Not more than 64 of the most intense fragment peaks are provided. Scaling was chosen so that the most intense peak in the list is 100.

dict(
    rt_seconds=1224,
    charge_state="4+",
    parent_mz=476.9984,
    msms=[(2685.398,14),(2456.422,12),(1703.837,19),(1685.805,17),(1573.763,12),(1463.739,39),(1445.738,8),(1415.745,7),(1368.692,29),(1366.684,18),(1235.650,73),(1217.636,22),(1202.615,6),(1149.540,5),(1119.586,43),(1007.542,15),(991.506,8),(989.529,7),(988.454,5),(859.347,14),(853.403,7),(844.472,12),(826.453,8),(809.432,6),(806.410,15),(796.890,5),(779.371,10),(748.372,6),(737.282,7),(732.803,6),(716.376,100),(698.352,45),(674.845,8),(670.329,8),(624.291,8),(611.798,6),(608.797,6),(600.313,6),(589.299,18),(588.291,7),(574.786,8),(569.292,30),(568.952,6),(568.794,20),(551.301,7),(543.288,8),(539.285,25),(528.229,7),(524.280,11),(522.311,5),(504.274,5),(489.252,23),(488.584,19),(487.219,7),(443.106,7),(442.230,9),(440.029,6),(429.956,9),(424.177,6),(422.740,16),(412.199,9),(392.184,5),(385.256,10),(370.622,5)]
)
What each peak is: VEY internal 392.184, y7++ 422.740, b4+ 442.230, y12+++ 488.584, y8++ 504.274, b5+ 539.285, y9++ 568.794, b6+ 670.329, y11-H2O++ 674.845, y6-H2O+ 698.352, y6+ 716.376, PMVEYK internal 748.372, y13++ 796.890, y7-H2O+ 826.453, y7+ 844.472, y8-H2O+ 989.529, y8+ 1007.542, y10-H2O+ 1217.636, y10+ 1235.650, y11+ 1366.684, y12-H2O+ 1445.738, y12+ 1463.739, y14-NH3+ 1703.837
Call: ALQEPMVEYKPSFHTK
Estimated probability: 99%
Theoretical neutral mass: 1903.9502 Da | Precursor error: +7.5 ppm | Cleavages seen: 8 of 15 | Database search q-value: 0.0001

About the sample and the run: Derived from Phytophthora nicotianae. Conditions of this sample: material: zoospore flagella membrane fraction; time: zoospore stage; medium: V8 liquid medium, then 2% water agar for 7 days, zoospores released in water; extract: membrane-enriched (Mem-PER), SDS-PAGE gel band in-gel tryptic digest. Digestion protease: trypsin. What were the spectra measured on? timsTOF Pro.